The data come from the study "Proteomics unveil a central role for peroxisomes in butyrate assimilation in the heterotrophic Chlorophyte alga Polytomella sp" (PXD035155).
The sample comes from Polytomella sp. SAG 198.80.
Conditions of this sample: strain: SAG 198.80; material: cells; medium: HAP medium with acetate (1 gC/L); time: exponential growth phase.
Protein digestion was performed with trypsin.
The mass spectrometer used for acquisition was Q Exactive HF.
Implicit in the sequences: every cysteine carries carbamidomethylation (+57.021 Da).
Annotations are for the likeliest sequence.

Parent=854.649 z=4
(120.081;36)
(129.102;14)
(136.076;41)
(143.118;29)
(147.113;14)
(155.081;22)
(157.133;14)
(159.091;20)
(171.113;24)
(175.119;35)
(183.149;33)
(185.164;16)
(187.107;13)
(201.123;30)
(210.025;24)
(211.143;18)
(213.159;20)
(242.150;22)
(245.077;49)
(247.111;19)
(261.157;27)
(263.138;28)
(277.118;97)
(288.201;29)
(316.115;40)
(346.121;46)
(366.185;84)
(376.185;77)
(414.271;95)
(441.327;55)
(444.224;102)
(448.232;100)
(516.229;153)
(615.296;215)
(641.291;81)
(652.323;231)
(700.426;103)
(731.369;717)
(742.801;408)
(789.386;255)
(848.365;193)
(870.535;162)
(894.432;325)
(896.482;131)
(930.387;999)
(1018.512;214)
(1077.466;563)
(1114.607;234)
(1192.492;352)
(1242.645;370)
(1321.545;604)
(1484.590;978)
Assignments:
y(1) +R: 175.12
y(4) +MAA: 448.23
y(6) +GF: 652.32
y(7) +H: 789.39
y(9) +QC: 1077.47
y(10) +D: 1192.49
y(11) +E: 1321.55
y(12) +Y: 1484.59
y(12)++: 742.80
y(15)++ +FEV: 930.39
b(2) +AV: 171.11
b(5) +TDE: 516.23
b(6) +V: 615.30
b(13): 1242.65
a(2): 143.12
internal GP: 155.08
internal VL-CO: 185.16
internal SV: 187.11
internal VT: 201.12
internal VL: 213.16
internal LAG: 242.15
internal DE: 245.08
internal VY: 263.14
internal FE: 277.12
internal TDE: 346.12
internal VFE: 376.19
imm(F): 120.08
imm(Y): 136.08
Call: AVTDEVLAGPFAAQSVFEVYEDQCHGFMAAR
Confidence: highly likely
Runners-up: none found
Modified residues: only the fixed ones
Molecular formula: C151H223N39O48S2
Theoretical neutral mass: 3414.5649 Da
Cleavages seen: 13 of 30
Source protein: Dienelactone hydrolase domain-containing protein (PPAR00522_LOCUS7713, A0A7S0UT84)
Protein positions: 189-219
Neutral mass: 3414.567 Da
Residues the ladder does not order: A1-V2, T3-E5, L7-A13, Q14-V16, F17-V19, Q23-C24, G26-F27, M28-A30